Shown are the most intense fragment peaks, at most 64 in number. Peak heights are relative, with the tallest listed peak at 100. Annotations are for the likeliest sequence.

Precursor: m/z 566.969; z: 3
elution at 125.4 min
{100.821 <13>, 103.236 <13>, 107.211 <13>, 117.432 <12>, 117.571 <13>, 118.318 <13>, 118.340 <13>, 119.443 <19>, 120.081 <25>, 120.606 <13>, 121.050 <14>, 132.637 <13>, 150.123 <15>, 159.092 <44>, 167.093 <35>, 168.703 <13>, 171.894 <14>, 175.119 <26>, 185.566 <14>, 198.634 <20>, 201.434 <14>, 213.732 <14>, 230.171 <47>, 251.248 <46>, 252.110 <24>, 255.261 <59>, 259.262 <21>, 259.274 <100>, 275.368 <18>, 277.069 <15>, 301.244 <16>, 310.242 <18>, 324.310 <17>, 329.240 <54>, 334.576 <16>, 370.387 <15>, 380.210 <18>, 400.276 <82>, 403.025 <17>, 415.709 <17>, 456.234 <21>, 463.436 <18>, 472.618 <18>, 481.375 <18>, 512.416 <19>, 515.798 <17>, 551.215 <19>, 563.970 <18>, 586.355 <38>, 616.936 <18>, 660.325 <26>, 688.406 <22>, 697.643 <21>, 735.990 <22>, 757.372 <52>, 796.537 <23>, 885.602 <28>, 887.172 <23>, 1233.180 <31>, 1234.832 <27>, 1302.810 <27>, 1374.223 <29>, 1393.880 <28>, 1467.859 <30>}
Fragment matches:
175.119  y1 +R
456.234  y3 +H(+57.02)S
660.325  y5 +FG
757.372  y6 +P
329.240  b1 +(+229.16)-V
400.276  b2 +A
586.355  b3 +W
301.244  a1
120.081  imm F
159.092  imm W
230.171  cleaved tag
Proposed sequence: (+229.16)-VAWQIDPFGH(+57.02)SR
Reliability: fair

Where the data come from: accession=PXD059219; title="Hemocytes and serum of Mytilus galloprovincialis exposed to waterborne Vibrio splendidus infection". The sample is from Mytilus galloprovincialis. The sample: run type: fraction series; material: hemocytes; tmt mix: 5 control and 5 Vibrio splendidus infected pools; fraction: high pH fraction 7. Digested with trypsin. The experiment used LTQ Orbitrap Elite as its mass spectrometer.